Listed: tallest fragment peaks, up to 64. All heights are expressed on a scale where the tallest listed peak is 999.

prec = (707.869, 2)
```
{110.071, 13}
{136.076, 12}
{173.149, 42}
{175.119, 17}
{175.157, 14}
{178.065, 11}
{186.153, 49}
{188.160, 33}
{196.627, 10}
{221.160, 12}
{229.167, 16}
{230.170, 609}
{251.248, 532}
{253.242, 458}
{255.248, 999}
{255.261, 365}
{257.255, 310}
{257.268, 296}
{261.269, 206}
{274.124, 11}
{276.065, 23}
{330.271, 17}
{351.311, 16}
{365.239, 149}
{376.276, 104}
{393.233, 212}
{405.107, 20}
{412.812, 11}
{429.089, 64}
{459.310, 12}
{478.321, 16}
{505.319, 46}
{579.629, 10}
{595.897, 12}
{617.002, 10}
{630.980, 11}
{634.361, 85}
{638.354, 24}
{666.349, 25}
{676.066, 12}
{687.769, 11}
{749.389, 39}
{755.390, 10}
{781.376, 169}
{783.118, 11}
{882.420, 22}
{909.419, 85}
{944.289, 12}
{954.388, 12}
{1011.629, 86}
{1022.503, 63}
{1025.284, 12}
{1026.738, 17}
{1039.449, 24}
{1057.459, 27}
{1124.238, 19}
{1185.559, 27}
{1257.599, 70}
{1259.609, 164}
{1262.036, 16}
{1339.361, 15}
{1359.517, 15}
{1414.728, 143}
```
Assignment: (+229.16)-YLC(+57.02)DEEK(+229.16) - 0.99
Modifications: a TMT 6/10/11-plex tag on the N-terminus, carbamidomethylation on C3 and a TMT 6/10/11-plex tag on K7; Theoretical neutral mass: 1413.7216 Da; Intensity explained: 30%; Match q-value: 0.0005; Order taken from the database: none
Marked peaks:
  376.276 y1
  505.319 y2
  634.361 y3
  749.389 y4
  909.419 y5
  1022.503 y6
  393.233 b1
  666.349 b3
  781.376 b4
  365.239 a1
  478.321 a2
  638.354 a3
  1414.728 precursor
  136.076 immonium Y
  230.170 cleaved tag

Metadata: The sample derives from Cyprinodon variegatus. Recorded for this sample: run type: fraction series; material: liver; sex: male; TMT mix: 5 ethinyl estradiol 100 ng/L pools and 5 solvent control (DMSO) pools; time: 7 days exposure. Digested with trypsin. The instrument was LTQ Orbitrap Elite.